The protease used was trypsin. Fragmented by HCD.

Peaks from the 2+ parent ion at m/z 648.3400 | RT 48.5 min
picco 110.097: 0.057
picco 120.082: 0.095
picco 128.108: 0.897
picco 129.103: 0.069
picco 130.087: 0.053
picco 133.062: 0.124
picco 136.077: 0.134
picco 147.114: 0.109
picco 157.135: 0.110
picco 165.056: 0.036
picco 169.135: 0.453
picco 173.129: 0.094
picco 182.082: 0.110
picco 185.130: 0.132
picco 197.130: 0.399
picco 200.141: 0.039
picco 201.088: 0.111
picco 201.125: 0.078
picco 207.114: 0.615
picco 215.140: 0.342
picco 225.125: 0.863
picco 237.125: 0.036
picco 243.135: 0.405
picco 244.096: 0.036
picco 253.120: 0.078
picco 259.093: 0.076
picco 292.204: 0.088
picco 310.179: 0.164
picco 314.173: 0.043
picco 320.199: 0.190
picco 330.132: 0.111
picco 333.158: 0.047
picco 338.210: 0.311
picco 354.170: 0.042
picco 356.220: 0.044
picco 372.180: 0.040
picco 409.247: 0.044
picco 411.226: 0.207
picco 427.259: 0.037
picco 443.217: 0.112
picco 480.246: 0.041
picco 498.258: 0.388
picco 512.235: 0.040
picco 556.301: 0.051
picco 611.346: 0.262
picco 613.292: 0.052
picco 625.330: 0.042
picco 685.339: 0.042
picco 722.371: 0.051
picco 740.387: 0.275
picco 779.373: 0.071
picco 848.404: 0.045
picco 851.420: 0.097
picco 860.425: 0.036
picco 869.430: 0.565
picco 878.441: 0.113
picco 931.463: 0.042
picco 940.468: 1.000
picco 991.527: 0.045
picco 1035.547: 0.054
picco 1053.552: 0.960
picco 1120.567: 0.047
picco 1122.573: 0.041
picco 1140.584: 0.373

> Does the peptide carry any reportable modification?
Yes, record acetylation on the N-terminus.

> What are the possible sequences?
- [Acetyl]-LSLAEELSTYK (90%)

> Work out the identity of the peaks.
940.468 → y8
1053.552 → y9
128.108 → a1
225.125 → b2-H2O
869.430 → y7
243.135 → b2
498.258 → y4
1140.584 → y10
215.140 → a2
338.210 → b3-H2O
740.387 → y6
611.346 → y5
411.226 → y3
310.179 → y2
136.077 → imm(Y)
185.130 → LA internal
443.217 → LAEE internal
201.088 → AE internal
330.132 → AEE internal
157.135 → LA-CO internal
147.114 → y1
851.420 → y7-H2O
173.129 → SL-CO internal
201.125 → SL internal
259.093 → EE internal
129.103 → y1-H2O
1035.547 → y9-H2O
130.087 → y1-NH3
556.301 → b5
722.371 → y6-H2O
356.220 → b3
409.247 → b4-H2O
314.173 → LAE internal
354.170 → EEL-H2O internal
685.339 → b6
1122.573 → y10-H2O
480.246 → y4-H2O
372.180 → EEL internal
427.259 → b4